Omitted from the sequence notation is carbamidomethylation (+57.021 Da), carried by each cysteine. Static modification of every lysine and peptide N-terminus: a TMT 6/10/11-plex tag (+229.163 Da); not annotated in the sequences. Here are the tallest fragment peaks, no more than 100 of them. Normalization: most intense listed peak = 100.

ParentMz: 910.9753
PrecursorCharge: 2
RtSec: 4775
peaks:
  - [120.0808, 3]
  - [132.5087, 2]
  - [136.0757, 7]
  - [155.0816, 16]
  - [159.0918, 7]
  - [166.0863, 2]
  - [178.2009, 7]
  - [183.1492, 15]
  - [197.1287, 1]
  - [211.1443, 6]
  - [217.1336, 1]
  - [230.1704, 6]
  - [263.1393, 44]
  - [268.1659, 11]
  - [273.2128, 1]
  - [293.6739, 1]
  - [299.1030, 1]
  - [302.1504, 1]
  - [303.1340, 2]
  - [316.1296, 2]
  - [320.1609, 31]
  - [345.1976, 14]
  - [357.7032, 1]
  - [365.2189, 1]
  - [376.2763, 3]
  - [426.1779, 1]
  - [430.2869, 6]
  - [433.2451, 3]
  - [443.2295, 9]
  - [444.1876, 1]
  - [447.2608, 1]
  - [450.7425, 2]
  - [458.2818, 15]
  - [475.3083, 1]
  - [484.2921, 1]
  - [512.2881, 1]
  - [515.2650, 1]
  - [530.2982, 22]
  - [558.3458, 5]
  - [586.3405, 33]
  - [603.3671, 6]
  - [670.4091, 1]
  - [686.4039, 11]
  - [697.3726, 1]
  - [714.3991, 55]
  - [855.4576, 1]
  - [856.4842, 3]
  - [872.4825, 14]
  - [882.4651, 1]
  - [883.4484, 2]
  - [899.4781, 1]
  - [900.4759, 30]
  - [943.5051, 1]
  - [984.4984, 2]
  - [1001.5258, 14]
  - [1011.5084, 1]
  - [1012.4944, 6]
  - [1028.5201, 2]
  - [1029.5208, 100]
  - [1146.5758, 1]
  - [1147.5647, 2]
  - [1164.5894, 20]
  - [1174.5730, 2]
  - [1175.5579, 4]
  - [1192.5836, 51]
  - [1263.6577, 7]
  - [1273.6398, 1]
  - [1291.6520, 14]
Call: DIQQWEYVPLGPF
Estimated probability: 99%
Modified residues: only the fixed ones
Error: +0.7 ppm
Matched intensity: 91%
Bonds covered: 12 of 12
Protein match: Fumarylacetoacetase (Fah, P35505)
Taxon: Mus musculus
Neutral mass: 1819.936 Da
Order taken from the database: none
Annotated peaks:
| m/z | ion |
|---|---|
| 1029.5208 | b6+ |
| 714.3991 | b4+ |
| 1192.5836 | b7+ |
| 263.1393 | y2+ |
| 586.3405 | b3+ |
| 320.1609 | y3+ |
| 900.4759 | b5+ |
| 530.2982 | y5+ |
| 1164.5894 | a7+ |
| 155.0816 | internal-GP |
| 183.1492 | internal-PL-CO |
| 458.2818 | b2+ |
| 345.1976 | b1+ |
| 1291.6520 | b8+ |
| 872.4825 | a5+ |
| 1001.5258 | a6+ |
| 686.4039 | a4+ |
| 268.1659 | internal-PLG |
| 159.0918 | W immonium |
| 136.0757 | Y immonium |
| 1263.6577 | a8+ |
| 211.1443 | internal-PL |
| 430.2869 | a2+ |
| 1012.4944 | b6-NH3+ |
| 230.1704 | cleaved tag |
| 558.3458 | a3+ |
| 1175.5579 | b7-NH3+ |
| 120.0808 | F immonium |
| 433.2451 | y4+ |
| 316.1296 | internal-WE |
| 166.0863 | y1+ |
| 1174.5730 | b7-H2O+ |
| 883.4484 | b5-NH3+ |
| 1011.5084 | b6-H2O+ |
| 365.2189 | internal-PLGP |
| 302.1504 | y3-H2O+ |
| 697.3726 | b4-NH3+ |
| 444.1876 | internal-QWE |
| 426.1779 | internal-QWE-H2O |
| 197.1287 | internal-VP |
| 882.4651 | b5-H2O+ |
| 1273.6398 | b8-H2O+ |

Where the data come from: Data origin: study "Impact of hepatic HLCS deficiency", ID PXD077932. Species: Mus musculus. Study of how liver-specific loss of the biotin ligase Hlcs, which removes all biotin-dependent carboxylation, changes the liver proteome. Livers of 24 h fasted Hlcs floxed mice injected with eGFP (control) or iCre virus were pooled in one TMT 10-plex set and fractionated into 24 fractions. The sample: run type: fraction series; material: liver; genotype: Hlcs floxed; time: 24 h fasted; tmt mix: eGFP-injected control and iCre-injected Hlcs liver knockout; fraction: 4. Protein cleavage by trypsin. Instrument and fragmentation method: Orbitrap Fusion Lumos, HCD.